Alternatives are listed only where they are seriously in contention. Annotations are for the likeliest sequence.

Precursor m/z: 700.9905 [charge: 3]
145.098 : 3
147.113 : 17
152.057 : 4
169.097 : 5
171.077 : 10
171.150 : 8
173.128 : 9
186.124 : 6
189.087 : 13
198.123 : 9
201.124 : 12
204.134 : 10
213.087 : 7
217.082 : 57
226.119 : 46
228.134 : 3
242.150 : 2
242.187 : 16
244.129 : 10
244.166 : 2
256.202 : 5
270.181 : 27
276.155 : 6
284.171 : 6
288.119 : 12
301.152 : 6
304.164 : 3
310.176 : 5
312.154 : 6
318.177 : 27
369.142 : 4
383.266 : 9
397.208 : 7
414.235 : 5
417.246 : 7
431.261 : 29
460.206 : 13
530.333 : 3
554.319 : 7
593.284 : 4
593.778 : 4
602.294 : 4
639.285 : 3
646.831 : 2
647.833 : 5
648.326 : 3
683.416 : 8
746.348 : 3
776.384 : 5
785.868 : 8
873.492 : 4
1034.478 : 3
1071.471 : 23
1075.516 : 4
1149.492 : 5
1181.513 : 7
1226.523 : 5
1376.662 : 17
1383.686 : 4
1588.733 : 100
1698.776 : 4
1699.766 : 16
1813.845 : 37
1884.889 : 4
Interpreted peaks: y1 = 147.113, y2 = 276.155, y6 = 776.384, y8 = 1034.478, y9 = 1149.492, y10^2 = 639.285, y11 = 1376.662, y12^2 = 746.348, y13 = 1588.733, y15 = 1813.845, y16 = 1884.889, b2 = 217.082, b3 = 288.119, y13-18^2 = 785.868, y14-18 = 1698.776, y14-17 = 1699.766, a2 = 189.087, internal-AP = 169.097, internal-PQ-28 = 198.123, internal-PD = 213.087, internal-PQ = 226.119, internal-KD = 244.129, internal-PDV = 312.154
Best candidate: TDAPQPDVKDEEGK[Carbamidomethyl]EEEK
Chance of being right: 0.25
Lower-ranked matches: TDAPQPDVKDEEGKEE[Carbamidomethyl]EK (confidence 0.25); TDAPQPDVKDEEGKE[Carbamidomethyl]EEK (confidence 0.20)
The peaks do not settle the modification site.

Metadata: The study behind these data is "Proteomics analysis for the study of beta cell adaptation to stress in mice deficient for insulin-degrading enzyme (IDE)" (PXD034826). This one is from Mus musculus. Conditions of this sample: strain: NOD; material: pancreatic islets. enzyme=trypsin. MS instrument: timsTOF. Processing: isotope clusters collapsed and converted to charge 1; other peaks left as measured.